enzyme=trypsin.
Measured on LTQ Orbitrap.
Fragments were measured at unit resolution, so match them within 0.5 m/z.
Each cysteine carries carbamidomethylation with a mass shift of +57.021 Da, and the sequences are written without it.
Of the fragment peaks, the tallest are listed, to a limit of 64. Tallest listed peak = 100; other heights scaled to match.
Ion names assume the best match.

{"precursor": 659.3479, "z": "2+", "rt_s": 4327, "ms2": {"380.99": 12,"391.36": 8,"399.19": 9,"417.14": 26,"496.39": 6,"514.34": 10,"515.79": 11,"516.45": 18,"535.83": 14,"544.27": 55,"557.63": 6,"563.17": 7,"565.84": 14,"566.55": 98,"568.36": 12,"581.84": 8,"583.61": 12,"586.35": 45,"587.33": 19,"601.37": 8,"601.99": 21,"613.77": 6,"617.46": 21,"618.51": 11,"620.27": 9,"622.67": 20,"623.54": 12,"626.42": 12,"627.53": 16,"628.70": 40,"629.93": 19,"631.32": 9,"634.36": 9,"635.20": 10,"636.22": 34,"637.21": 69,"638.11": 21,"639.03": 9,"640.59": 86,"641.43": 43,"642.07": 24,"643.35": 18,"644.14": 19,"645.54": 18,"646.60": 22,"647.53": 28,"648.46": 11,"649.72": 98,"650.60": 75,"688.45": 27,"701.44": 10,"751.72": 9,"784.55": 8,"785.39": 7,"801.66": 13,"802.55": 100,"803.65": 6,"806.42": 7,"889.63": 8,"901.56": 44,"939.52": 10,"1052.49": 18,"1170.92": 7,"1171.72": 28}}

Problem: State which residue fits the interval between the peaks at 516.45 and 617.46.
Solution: Peak-to-peak difference 101.01; matches threonine (T), residue mass 101.05.

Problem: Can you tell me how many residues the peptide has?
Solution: It contains 11 residues.

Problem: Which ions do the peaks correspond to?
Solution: 802.55 [y7] | 544.27 [y9++] | 901.56 [y8] | 688.45 [y6] | 417.14 [b3] | 617.46 [y5] | 601.99 [y10++] | 516.45 [y4] | 1052.49 [b9] | 618.51 [y5 isotope] | 701.44 [b6] | 939.52 [b8] | 399.19 [b3-H2O] | 803.65 [y7 isotope]

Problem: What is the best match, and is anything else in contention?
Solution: DDWVNATHILK(+6)
Posterior probability: 0.99